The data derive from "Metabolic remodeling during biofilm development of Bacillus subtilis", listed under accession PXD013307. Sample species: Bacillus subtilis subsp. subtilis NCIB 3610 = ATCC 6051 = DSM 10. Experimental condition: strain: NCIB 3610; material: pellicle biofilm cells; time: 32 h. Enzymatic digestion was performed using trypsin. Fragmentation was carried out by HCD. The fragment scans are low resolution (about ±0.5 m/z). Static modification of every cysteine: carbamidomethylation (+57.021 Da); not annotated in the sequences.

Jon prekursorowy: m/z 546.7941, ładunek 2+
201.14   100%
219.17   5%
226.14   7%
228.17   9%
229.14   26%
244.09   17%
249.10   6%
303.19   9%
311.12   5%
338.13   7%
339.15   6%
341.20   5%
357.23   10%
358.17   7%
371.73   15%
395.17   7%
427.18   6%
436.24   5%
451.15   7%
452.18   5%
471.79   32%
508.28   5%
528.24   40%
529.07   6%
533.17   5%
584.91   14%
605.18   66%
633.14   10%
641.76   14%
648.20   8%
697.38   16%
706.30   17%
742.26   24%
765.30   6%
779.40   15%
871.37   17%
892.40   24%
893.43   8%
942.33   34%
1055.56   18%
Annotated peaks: b2 at 201.14 | b4-H2O at 427.18 | y4 at 533.17 | y5 at 648.20 | y6 at 779.40 | y7 at 892.40 | y7 M+1 at 893.43
Proposed sequence: TVIMDLCIK - confident
Mods: only the fixed ones; Chemical formula: C47H85N11O14S2; Matched intensity: 26%; Bonds covered: 4 of 8; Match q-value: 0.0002; Source protein: Uncharacterized protein YneT (yneT, Q45065); Position in protein: 120-128; Measured neutral mass: 1091.574 Da